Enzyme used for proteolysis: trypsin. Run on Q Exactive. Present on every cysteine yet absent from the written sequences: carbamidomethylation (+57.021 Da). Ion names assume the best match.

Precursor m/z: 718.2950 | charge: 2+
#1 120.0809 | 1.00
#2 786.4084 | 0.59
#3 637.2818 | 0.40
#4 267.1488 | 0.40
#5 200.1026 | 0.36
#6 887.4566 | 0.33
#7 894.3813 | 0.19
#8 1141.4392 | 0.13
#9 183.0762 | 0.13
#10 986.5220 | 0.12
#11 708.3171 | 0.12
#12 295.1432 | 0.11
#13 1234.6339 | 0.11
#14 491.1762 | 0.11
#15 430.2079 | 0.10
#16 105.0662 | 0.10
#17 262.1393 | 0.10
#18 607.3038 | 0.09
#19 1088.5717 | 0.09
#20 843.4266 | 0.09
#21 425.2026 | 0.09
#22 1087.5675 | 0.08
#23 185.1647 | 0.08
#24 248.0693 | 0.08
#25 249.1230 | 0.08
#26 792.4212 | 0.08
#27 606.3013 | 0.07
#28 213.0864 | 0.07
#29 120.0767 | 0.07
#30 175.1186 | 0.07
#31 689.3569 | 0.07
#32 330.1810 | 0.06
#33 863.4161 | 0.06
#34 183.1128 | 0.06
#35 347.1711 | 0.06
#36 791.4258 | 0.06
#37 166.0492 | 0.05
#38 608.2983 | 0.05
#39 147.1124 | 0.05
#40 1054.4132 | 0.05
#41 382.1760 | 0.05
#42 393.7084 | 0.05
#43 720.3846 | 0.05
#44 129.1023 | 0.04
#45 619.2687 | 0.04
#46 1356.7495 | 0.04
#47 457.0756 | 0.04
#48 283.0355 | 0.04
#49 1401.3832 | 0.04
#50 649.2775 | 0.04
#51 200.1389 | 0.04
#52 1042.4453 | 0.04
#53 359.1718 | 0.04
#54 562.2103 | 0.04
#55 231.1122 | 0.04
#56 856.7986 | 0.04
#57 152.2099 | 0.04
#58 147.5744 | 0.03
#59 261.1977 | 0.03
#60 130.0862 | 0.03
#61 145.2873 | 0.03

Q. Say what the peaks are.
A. 147.1124 y1, 262.1393 y2, 425.2026 y3, 637.2818 y5, 708.3171 y6, 894.3813 y8, 1054.4132 y9, 1141.4392 y10, 295.1432 b2, 382.1760 b3, 129.1023 y1-H2O, 130.0862 y1-NH3, 619.2687 y5-H2O, 267.1488 a2, 213.0864 internal PD, 248.0693 internal SC, 491.1762 internal PDYD, 120.0809 imm F

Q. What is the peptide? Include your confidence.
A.
1) FFSCGEAPDYDK (99%)

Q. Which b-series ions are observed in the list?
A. b2 and b3.

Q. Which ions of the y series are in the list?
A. y1, y2, y3, y5, y6, y8, y9 and y10.

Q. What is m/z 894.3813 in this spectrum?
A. The peak at m/z 894.3813 is the ion y8, which here means the last 8 residues (GEAPDYDK), charge 1+.

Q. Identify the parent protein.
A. glutathione transferase (GSTM3, A0A671TME4), residues 32 to 43.